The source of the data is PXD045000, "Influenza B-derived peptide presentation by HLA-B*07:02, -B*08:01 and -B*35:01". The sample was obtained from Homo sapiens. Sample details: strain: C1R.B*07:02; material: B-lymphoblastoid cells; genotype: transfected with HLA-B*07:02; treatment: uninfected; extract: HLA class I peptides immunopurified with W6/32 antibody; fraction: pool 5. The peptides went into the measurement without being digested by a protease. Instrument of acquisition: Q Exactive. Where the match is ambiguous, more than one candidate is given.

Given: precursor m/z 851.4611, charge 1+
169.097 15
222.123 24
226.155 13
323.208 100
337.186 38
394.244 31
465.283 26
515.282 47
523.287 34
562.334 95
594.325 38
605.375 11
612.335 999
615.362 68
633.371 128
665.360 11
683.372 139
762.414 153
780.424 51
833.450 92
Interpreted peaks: 515.282 [y5], 612.335 [y6], 683.372 [y7], 780.424 [y8], 169.097 [b2], 337.186 [b4], 562.334 [b6], 633.371 [b7], 762.414 [b8], 594.325 [y6-18], 665.360 [y7-18], 615.362 [b7-18], 605.375 [a7], 833.450 [precursor-18], 226.155 [int PK], 323.208 [int PPK], 394.244 [int APPK], 523.287 [int PPKAE]
Peptide: APAPPKAEA - highly likely
Modifications: none
Chemical formula: C38H62N10O12
Calculated monoisotopic mass: 850.4549 Da
Error: -1.2 ppm
Matched intensity: 98%
Cleavages seen: 7 of 8
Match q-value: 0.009
Measured neutral mass: 850.454 Da